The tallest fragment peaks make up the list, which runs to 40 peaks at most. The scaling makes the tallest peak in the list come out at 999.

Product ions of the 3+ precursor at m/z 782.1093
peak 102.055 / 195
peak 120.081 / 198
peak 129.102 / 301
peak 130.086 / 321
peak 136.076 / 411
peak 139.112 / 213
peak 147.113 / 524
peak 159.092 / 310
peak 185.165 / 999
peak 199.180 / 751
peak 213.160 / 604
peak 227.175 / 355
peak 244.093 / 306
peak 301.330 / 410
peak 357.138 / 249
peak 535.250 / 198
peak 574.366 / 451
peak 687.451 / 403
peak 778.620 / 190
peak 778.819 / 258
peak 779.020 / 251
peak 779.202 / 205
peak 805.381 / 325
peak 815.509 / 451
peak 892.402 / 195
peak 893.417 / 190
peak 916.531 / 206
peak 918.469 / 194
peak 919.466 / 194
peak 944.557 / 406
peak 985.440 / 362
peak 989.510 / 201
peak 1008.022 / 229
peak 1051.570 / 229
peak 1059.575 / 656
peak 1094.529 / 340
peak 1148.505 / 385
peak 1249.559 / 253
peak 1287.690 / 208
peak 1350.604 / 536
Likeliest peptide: IIYIREQWANLEQLSAIRK
Match probability: 90%
Modified residues: none
Chemical formula: C107H174N30O29
Theoretical neutral mass: 2343.3063 Da
Mass error: -0.1 ppm
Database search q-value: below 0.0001
Organism: Mus musculus
Measured neutral mass: 2343.306 Da
Order not shown by the fragments: Y3-Q7, W8-N10, S15-R18
Peak labels:
imm E	102.055
y1-H2O	129.102
y1-NH3	130.086
imm Y	136.076
y1	147.113
imm W	159.092
a2	199.180
b2	227.175
y5	574.366
y6	687.451
y7	815.509
b7	916.531
y8	944.557
y17^2	1059.575
b10	1287.690
Probably co-isolated: DYRQLELACETQEEVDSWK (3+, m/z 781.36): y4 535.250, b6 805.381, y7 892.402, b7 918.469, b8 989.510

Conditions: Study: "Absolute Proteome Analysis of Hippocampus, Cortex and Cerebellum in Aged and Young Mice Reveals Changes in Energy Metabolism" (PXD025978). Taxon: Mus musculus. Conditions of this sample: strain: C57BL/10J; extract: SDS lysate, MED FASP LysC and trypsin digest. Digest: trypsin. Fragmentation by HCD; spectra measured on Q Exactive HF.